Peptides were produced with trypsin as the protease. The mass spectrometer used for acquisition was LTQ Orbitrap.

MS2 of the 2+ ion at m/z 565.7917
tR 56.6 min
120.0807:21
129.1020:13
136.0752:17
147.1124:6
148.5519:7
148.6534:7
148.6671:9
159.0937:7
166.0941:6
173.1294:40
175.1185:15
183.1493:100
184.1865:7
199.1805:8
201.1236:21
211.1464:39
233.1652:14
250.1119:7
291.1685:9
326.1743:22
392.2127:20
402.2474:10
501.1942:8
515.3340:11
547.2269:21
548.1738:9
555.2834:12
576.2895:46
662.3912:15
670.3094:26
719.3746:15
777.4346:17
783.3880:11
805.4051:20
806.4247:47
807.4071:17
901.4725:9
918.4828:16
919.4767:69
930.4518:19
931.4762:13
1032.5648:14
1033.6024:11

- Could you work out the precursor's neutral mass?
  Multiplying (m/z − 1.00728) by 2 gives a neutral mass of 1129.569 Da.

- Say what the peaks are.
  147.11	y(1) +K
291.17	y(3) +GS
392.21	y(4) +T
555.28	y(5) +Y
670.31	y(6) +D
783.39	y(7) +L
930.45	y(8) +F
201.12	b(2) +SL
129.10	y(1)-H2O
173.13	a(2)
120.08	Imm-F
136.08	Imm-Y

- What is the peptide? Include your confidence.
  SLFLDYTGSK (confidence 99%)

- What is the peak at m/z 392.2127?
  The peak at m/z 392.2127 comes from y(4), that is, the last 4 residues (TGSK), charge 1+.

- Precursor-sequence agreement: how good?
  Using the theoretical m/z of 565.7900, one obtains an error of +2.9 ppm.

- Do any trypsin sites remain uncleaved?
  No missed cleavages.